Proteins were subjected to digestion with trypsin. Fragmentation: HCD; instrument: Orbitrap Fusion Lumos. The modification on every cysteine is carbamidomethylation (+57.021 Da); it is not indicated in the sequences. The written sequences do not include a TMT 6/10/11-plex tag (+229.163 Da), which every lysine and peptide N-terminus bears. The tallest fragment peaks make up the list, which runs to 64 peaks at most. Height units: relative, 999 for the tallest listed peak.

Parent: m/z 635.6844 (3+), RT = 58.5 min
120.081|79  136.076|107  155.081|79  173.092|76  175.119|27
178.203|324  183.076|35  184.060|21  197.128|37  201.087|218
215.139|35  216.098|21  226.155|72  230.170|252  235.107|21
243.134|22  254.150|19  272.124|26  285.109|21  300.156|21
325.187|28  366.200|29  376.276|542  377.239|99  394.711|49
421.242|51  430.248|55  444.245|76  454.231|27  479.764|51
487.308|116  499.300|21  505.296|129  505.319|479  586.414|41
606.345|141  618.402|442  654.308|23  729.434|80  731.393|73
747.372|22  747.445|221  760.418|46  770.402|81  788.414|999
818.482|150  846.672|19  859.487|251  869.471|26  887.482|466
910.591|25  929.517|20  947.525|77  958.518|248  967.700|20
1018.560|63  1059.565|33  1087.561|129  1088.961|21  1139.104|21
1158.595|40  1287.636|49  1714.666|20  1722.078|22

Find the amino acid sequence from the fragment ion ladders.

From precursor m/z 635.6844 and charge 3+, the neutral mass comes to 1904.031 Da.

Beginning at water plus a proton (19.018), read the y ions from the C-terminus:
y1 376.276: +357.258 = K(+229.16)
y2 505.319: +129.043 = E
y3 618.402: +113.083 = L/I
y4 747.445: +129.043 = E
y5 818.482: +71.037 = A
y6 947.525: +129.043 = E
y7 1018.560: +71.035 = A
The gap from the last y ion to the whole peptide (MH+) is 886.48, which corresponds to a gap that this step does not resolve

b series, N-terminal residue first, counted from a proton (1.007):
b1 377.239: +376.232 = F with the terminal +229.16
b2 505.296: +128.057 = Q
b4 731.393: +226.097 = a gap that may be E + P (this step gives no order)
b5 788.414: +57.021 = G
b6 887.482: +99.068 = V
b7 958.518: +71.036 = A
b8 1087.561: +129.043 = E
b9 1158.595: +71.034 = A
b10 1287.636: +129.041 = E
Difference between MH+ less water and the last b ion: 599.39 = a gap that this step does not resolve

That gives FQ<gap 226.097>GVAEAELEK; these steps do not settle the rest. Mass does not tell L from I, so L stands for either.

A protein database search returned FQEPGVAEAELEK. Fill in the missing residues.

The gap of 226.097 is EP, calculated 226.095.
The whole peptide comes to 1904.030 Da, against 1904.031 measured.

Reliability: confident
Fragment assignments: 376.276 = y1 | 505.319 = y2 | 618.402 = y3 | 747.445 = y4 | 818.482 = y5 | 947.525 = y6 | 1018.560 = y7 | 377.239 = b1 | 505.296 = b2 | 731.393 = b4 | 788.414 = b5 | 887.482 = b6 | 958.518 = b7 | 1087.561 = b8 | 1158.595 = b9 | 1287.636 = b10 | 487.308 = y2-H2O | 729.434 = y4-H2O | 929.517 = y6-H2O | 770.402 = b5-H2O | 869.471 = b6-H2O | 606.345 = a3 | 760.418 = a5 | 859.487 = a6 | 1059.565 = a8 | 155.081 = internal-PG | 173.092 = internal-AE-CO | 183.076 = internal-AE-H2O | 201.087 = internal-AE | 215.139 = internal-EL-CO | 243.134 = internal-EL | 254.150 = internal-PGV | 272.124 = internal-AEA | 300.156 = internal-VAE | 325.187 = internal-PGVA | 454.231 = internal-PGVAE | 120.081 = Imm-F | 230.170 = cleaved tag